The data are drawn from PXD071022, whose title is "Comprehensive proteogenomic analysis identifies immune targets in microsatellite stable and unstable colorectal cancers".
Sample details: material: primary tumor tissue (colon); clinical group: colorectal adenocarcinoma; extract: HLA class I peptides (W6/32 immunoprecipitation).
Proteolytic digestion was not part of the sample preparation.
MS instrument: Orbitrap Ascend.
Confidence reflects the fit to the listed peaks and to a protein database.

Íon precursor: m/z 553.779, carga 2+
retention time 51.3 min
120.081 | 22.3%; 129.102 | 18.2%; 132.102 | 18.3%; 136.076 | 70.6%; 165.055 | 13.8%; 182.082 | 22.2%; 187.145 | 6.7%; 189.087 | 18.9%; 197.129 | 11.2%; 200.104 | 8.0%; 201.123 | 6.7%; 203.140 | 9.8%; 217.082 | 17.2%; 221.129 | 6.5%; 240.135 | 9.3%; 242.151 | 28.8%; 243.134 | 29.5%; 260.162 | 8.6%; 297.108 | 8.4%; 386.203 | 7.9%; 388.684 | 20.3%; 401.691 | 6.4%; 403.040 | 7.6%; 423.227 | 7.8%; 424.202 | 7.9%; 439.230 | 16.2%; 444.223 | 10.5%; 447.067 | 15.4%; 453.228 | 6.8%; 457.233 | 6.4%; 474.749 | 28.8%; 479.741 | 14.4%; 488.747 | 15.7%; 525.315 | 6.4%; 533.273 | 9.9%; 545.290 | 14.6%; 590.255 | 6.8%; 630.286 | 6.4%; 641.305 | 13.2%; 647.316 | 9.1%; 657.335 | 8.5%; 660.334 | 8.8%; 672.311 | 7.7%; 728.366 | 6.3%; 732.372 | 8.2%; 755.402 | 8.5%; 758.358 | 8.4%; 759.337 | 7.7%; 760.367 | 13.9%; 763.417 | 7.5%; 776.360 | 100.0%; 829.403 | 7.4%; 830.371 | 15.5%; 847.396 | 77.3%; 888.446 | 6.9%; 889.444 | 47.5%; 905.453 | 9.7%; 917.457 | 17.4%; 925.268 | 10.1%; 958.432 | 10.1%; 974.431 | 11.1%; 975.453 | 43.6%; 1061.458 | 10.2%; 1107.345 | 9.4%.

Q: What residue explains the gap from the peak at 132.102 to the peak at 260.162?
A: The separation is 128.060, consistent with glutamine (Q) at residue mass 128.059.

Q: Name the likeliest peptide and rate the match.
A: KEQFNEAQL, 0.99

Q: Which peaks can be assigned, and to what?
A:
| m/z | ion |
|---|---|
| 776.360 | b6 |
| 847.396 | b7 |
| 975.453 | b8 |
| 243.134 | y2-NH3 |
| 242.151 | y2-H2O |
| 120.081 | imm(F) |
| 388.684 | b6++ |
| 132.102 | y1 |
| 830.371 | b7-NH3 |
| 958.432 | b8-NH3 |
| 533.273 | b4 |
| 240.135 | b2-H2O |
| 647.316 | b5 |
| 260.162 | y2 |
| 424.202 | b7++ |
| 386.203 | b3 |
| 759.337 | b6-NH3 |
| 630.286 | b5-NH3 |

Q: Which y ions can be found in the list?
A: y1 and y2.

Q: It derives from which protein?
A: Nuclear factor erythroid 2-related factor 2 (NFE2L2, Q16236), residues 487 to 495.

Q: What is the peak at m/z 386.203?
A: Peak m/z 386.203 -> b3: the first 3 residues (KEQ), charge 1+.

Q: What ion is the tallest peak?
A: It is b6 at m/z 776.360: the first 6 residues (KEQFNE), charge 1+.